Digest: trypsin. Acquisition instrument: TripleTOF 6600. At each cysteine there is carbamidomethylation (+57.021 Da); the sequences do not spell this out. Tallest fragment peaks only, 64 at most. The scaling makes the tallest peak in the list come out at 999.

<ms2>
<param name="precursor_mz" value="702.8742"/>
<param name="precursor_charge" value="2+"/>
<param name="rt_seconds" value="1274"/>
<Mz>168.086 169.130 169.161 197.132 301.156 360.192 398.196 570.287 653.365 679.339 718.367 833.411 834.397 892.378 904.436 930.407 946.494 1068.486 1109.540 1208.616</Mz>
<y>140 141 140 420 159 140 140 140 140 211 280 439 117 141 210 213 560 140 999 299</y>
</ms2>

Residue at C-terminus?
R = arginine.

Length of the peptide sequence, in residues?
A total of 12 residues.

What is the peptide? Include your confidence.
VPVYIDQSQVTR (prob. 99%)

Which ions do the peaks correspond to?
169.130	a(2)
197.132	b(2)
360.192	PVY internal
653.365	y(11)^2+
718.367	y(6)
833.411	y(7)
946.494	y(8)
1109.540	y(9)
1208.616	y(10)

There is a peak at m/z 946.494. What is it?
m/z 946.494: y(8), the last 8 residues (IDQSQVTR), charge 1+.

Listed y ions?
y6, y7, y8, y9, y10 and y11.